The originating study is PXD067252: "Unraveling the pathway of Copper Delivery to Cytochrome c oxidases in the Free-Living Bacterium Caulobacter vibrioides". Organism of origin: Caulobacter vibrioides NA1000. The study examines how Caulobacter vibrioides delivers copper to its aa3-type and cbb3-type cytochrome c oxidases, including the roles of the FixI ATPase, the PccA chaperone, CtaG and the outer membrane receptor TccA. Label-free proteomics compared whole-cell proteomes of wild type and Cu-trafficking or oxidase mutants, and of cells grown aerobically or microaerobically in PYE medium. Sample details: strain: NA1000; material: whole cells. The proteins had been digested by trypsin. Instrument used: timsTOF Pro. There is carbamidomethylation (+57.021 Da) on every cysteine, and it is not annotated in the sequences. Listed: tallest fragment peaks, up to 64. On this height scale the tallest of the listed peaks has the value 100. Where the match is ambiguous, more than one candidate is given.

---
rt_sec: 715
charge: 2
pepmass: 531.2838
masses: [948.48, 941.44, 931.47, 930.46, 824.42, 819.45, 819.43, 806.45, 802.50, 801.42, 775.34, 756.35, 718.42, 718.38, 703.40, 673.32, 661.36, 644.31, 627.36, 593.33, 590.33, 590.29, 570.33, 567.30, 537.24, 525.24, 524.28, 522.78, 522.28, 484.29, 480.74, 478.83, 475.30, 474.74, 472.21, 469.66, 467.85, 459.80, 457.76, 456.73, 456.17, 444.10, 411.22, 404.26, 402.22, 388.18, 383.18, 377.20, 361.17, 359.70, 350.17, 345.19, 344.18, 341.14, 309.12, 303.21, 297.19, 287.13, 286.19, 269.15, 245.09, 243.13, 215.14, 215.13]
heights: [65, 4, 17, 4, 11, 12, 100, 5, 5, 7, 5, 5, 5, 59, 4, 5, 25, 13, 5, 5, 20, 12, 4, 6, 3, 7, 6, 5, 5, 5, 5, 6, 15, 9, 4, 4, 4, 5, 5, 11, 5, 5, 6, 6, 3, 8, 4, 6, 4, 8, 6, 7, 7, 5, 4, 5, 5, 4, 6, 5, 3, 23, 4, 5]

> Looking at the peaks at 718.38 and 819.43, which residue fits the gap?
Measured gap 101.05 versus residue mass 101.05: a match to threonine (T).

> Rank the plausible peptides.
IETGADATRK [confident]

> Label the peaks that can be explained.
  819.43 y8
  948.48 y9
  718.38 y7
  661.36 y6
  243.13 b2
  590.33 y5
  475.30 y4
  474.74 y9(2+)
  359.70 y7(2+)
  801.42 y8-H2O
  344.18 b3
  286.19 y2-NH3
  404.26 y3
  522.78 precursor-NH3(2+)
  303.21 y2
  522.28 precursor-H2O(2+)
  215.14 a2
  930.46 y9-H2O

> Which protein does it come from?
DNA-directed RNA polymerase subunit alpha (rpoA, B8H4F8), residues 17 to 26.

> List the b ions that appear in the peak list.
b2 and b3.

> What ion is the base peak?
Identity of m/z 819.43: y8 - the last 8 residues (TGADATRK), charge 1+.